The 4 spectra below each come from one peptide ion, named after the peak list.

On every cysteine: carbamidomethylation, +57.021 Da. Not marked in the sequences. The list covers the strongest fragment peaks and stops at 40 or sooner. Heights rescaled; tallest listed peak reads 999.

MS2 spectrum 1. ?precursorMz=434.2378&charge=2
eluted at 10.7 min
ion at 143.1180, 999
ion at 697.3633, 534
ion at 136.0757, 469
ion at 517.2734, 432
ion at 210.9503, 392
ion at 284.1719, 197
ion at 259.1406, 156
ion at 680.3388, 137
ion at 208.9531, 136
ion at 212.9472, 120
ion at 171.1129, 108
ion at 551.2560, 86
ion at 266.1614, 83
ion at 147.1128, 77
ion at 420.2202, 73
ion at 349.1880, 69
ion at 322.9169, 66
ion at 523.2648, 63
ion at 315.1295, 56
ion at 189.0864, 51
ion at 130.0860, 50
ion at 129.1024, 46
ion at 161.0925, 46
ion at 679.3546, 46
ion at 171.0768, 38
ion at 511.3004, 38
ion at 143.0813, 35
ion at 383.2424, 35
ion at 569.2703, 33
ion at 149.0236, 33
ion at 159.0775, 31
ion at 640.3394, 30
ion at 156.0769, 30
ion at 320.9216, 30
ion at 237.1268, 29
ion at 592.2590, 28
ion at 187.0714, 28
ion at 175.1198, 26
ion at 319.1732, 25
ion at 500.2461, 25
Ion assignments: 129.10 is y1-18, 130.09 is y1-17, 143.12 is a2, 147.11 is y1, 159.08 is GE-28 internal, 171.11 is b2, 187.07 is GE internal, 266.16 is y2-18, 284.17 is y2, 315.13 is GEQ internal, 349.19 is y6^2+, 383.24 is y3, 511.30 is y4, 640.34 is y5, 679.35 is y6-18, 680.34 is y6-17, 697.36 is y6
Match: GIGEQVHK
ID confidence: very strong
Also possible: none in contention

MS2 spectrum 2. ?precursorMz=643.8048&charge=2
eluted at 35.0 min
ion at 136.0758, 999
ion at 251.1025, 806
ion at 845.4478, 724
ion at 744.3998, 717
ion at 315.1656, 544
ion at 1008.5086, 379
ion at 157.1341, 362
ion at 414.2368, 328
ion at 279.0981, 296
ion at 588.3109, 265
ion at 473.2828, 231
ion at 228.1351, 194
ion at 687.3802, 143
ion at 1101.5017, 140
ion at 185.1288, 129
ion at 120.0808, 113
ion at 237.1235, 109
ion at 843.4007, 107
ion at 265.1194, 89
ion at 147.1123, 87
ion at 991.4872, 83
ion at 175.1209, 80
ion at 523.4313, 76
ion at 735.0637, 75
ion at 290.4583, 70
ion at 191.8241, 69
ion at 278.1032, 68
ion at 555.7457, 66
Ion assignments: 136.08 is imm Y, 175.12 is y1, 228.14 is IN internal, 237.12 is YT-28 internal, 251.10 is a2, 265.12 is YT internal, 279.10 is b2, 473.28 is y4, 588.31 is y5, 687.38 is y6, 744.40 is y7, 845.45 is y8, 991.49 is y9-17, 1008.51 is y9
Match: DYYTGVDINAR
ID confidence: very strong
Also possible: none in contention

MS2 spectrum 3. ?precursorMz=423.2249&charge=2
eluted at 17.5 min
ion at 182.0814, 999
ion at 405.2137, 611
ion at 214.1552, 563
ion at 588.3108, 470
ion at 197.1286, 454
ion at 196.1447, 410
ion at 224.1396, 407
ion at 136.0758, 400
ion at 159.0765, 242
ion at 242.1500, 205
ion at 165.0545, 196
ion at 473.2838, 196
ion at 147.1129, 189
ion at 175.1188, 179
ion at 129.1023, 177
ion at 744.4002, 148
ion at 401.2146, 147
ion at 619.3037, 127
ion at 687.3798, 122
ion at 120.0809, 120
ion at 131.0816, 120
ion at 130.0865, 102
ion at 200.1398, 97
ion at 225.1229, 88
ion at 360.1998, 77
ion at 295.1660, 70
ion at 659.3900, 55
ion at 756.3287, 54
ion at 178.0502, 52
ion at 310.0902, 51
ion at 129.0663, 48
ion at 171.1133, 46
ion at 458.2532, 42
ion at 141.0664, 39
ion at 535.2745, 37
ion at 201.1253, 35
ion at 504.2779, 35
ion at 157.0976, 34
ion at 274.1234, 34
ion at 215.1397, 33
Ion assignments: 131.08 is a2, 141.07 is b2-18, 159.08 is b2, 175.12 is y1, 360.20 is y3, 473.28 is y4, 588.31 is y5, 687.38 is y6, 744.40 is y7
Match: TGVDINAR
ID confidence: strong
Also possible: none in contention

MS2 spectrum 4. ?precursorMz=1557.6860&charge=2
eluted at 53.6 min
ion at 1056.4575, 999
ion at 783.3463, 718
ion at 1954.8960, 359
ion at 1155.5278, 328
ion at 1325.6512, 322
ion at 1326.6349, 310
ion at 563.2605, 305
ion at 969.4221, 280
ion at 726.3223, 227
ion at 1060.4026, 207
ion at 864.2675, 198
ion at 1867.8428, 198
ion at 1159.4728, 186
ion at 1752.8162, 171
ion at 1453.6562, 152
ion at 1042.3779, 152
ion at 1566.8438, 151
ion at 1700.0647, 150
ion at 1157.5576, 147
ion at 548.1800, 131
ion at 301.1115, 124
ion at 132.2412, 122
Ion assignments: 548.18 is b5, 563.26 is y5, 726.32 is y6, 783.35 is y7, 864.27 is b9, 969.42 is y8, 1042.38 is b11-18, 1056.46 is y9, 1060.40 is b11, 1155.53 is y10, 1159.47 is b12, 1325.65 is y12, 1752.82 is y16, 1867.84 is y17, 1954.90 is y18
Match: DSCQGDSGGPVVSN(deam)GELQGIVSWGYGCAQK at M+1
ID confidence: strong
Also possible: none in contention

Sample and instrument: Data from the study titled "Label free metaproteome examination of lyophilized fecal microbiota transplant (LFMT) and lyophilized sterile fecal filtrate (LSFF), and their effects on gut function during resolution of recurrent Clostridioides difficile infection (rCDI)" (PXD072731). The analysed material came from Homo sapiens. Peptides were generated by digestion with trypsin. These are HCD spectra acquired on Orbitrap Exploris 480.